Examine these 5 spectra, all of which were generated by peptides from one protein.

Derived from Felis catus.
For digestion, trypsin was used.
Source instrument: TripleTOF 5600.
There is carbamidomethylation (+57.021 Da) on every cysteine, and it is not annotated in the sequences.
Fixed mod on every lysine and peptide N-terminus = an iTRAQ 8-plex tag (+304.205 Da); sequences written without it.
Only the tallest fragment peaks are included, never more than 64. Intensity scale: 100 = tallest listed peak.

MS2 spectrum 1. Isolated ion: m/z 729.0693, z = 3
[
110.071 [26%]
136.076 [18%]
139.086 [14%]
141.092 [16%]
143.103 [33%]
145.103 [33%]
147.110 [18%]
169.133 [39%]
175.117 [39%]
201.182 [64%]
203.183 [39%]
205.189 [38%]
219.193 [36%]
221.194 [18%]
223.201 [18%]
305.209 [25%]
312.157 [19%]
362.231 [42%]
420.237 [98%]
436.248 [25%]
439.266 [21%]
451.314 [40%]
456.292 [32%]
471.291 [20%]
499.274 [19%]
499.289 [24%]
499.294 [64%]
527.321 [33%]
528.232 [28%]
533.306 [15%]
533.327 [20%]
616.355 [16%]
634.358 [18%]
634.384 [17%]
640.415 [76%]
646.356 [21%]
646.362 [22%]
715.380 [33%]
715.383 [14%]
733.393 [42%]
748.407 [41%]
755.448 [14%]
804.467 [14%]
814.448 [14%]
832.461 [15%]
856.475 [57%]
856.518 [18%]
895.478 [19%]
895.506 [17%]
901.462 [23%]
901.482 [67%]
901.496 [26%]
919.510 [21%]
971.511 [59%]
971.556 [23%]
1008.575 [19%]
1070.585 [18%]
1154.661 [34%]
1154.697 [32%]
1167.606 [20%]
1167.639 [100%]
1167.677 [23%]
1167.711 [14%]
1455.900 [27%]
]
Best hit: GHFSVSVPVDTDIAPIAR 0.99
Ions assigned: 175.117 is y1; 456.292 is y4; 527.321 is y5; 640.415 is y6; 755.448 is y7; 856.475 is y8; 971.511 is y9; 1070.585 is y10; 1167.639 is y11; 362.231 is b1; 499.294 is b2; 646.362 is b3; 733.393 is b4; 832.461 is b5; 919.510 is b6; 439.266 is y4-17; 420.237 is y8-17^2+; 715.383 is b4-18; 814.448 is b5-18; 901.482 is b6-18; 471.291 is a2; 804.467 is a5; 312.157 is PVD internal; 528.232 is PVDTD internal; 110.071 is H immonium

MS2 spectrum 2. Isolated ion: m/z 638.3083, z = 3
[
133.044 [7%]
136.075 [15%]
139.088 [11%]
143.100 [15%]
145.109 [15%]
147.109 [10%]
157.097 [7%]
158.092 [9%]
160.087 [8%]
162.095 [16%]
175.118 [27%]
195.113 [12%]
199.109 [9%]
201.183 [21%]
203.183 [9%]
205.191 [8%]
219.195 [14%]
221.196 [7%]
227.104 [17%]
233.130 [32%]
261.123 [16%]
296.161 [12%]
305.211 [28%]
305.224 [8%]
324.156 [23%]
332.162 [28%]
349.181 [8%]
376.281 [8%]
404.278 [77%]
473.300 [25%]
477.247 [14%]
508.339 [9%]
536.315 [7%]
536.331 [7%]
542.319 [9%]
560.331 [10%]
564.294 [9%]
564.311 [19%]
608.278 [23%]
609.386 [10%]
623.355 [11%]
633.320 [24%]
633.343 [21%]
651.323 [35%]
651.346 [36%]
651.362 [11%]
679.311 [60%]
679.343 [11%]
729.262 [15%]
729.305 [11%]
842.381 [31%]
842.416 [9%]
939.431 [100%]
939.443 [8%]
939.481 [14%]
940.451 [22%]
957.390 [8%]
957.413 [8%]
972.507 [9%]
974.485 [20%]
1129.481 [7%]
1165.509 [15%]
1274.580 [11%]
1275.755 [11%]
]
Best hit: VCSPPEPYAMQSSR 0.99
Ions assigned: 175.118 is y1; 349.181 is y3; 477.247 is y4; 608.278 is y5; 679.311 is y6; 842.381 is y7; 939.431 is y8; 1165.509 is y10; 404.278 is b1; 564.311 is b2; 651.346 is b3; 974.485 is b6; 158.092 is y1-17; 376.281 is a1; 536.315 is a2; 623.355 is a3; 195.113 is PP internal; 227.104 is PE internal; 233.130 is PY-28 internal; 261.123 is PY internal; 324.156 is PPE internal; 332.162 is PYA internal; 133.044 is C(cam) immonium; 136.075 is Y immonium; 305.211 is intact tag

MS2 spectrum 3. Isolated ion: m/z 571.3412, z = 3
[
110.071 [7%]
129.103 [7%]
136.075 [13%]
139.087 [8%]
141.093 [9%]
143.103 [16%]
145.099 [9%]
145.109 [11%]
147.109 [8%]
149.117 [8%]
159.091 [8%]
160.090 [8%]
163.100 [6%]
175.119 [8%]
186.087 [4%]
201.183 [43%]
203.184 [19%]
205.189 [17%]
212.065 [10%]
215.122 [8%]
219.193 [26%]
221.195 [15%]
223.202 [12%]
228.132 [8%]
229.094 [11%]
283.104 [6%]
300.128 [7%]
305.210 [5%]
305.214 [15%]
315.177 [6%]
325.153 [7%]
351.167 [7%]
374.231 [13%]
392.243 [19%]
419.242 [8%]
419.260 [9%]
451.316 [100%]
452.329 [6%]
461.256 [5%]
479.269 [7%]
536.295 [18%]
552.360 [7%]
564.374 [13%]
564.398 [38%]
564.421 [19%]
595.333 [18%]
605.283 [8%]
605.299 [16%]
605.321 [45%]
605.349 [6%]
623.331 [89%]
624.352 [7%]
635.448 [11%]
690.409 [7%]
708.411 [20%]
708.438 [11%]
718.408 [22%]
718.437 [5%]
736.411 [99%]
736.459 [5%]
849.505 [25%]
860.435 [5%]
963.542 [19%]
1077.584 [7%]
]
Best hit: SSGSLLNNAIK 0.99
Ions assigned: 451.316 is y1; 564.398 is y2; 635.448 is y3; 392.243 is b1; 479.269 is b2; 536.295 is b3; 623.331 is b4; 736.411 is b5; 849.505 is b6; 963.542 is b7; 1077.584 is b8; 605.321 is b4-18; 718.408 is b5-18; 595.333 is a4; 708.411 is a5; 186.087 is NA internal; 228.132 is LN internal; 229.094 is NN internal; 300.128 is NNA internal; 305.210 is intact tag

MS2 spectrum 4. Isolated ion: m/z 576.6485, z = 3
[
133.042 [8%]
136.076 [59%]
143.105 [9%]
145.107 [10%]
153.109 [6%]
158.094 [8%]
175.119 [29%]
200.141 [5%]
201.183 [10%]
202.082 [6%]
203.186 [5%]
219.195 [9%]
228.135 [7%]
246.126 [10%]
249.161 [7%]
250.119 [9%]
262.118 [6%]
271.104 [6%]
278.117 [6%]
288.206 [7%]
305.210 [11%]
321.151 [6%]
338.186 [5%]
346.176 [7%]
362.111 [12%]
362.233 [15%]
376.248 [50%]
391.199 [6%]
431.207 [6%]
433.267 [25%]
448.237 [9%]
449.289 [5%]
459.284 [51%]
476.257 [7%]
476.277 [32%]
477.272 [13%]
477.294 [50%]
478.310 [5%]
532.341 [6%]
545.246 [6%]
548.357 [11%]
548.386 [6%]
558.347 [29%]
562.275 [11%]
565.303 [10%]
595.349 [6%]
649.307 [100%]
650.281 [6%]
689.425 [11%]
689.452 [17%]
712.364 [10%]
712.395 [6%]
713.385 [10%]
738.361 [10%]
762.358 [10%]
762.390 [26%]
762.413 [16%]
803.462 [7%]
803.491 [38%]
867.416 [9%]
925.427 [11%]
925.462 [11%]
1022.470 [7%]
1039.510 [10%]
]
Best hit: ATVLNYLSNCIR 0.99
Ions assigned: 175.119 is y1; 288.206 is y2; 448.237 is y3; 562.275 is y4; 649.307 is y5; 762.390 is y6; 925.462 is y7; 1039.510 is y8; 376.248 is b1; 477.294 is b2; 689.452 is b4; 803.491 is b5; 158.094 is y1-17; 431.207 is y3-17; 545.246 is y4-17; 1022.470 is y8-17; 459.284 is b2-18; 558.347 is b3-18; 200.141 is LN-28 internal; 202.082 is SN internal; 228.135 is LN internal; 362.111 is SNC internal; 391.199 is LNY internal; 133.042 is C(cam) immonium; 136.076 is Y immonium; 305.210 is intact tag

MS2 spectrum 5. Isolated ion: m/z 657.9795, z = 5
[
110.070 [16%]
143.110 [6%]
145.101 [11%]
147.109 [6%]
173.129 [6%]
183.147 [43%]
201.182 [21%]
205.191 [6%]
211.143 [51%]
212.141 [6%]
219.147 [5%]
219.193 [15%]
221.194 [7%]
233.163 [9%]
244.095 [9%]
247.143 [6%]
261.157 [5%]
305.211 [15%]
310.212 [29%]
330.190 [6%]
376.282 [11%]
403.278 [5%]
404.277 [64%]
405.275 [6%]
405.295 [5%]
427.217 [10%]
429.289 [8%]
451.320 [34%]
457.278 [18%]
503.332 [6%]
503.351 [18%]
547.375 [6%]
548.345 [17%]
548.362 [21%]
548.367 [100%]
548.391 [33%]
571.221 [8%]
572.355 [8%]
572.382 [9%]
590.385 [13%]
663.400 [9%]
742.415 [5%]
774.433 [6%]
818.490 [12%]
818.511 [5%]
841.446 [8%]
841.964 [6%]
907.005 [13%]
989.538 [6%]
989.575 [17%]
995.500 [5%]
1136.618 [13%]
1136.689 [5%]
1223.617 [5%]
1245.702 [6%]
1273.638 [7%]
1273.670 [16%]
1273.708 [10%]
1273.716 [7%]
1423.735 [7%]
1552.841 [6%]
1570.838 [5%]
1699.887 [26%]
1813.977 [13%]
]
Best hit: VVSLDGNFHPLSELIPLVFIQDPK 0.99
Ions assigned: 451.320 is y1; 548.367 is y2; 663.400 is y3; 404.277 is b1; 503.351 is b2; 590.385 is b3; 818.490 is b5; 989.575 is b7; 1136.618 is b8; 1273.670 is b9; 742.415 is b11^2+; 1570.838 is b12; 1699.887 is b13; 907.005 is b14^2+; 774.433 is y4-17; 572.382 is b3-18; 1552.841 is b12-18; 841.446 is b13-18^2+; 376.282 is a1; 183.147 is PL-28 internal; 211.143 is PL internal; 219.147 is VF-28 internal; 233.163 is FI-28 internal; 244.095 is QD internal; 247.143 is VF internal; 261.157 is FI internal; 310.212 is PLV internal; 427.217 is PLSE internal; 457.278 is PLVF internal; 110.070 is H immonium; 305.211 is intact tag

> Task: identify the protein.
Alpha-2-macroglobulin (A2M, A0ABI7YCN6).

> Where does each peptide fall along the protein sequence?
VVSLDGNFHPLSELIPLVFIQDPK (137-160), GHFSVSVPVDTDIAPIAR (511-528), VCSPPEPYAMQSSR (679-692), ATVLNYLSNCIR (804-815), SSGSLLNNAIK (1072-1082).

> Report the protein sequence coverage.
Residues covered: 79; residues in the protein: 1464; coverage: 5%.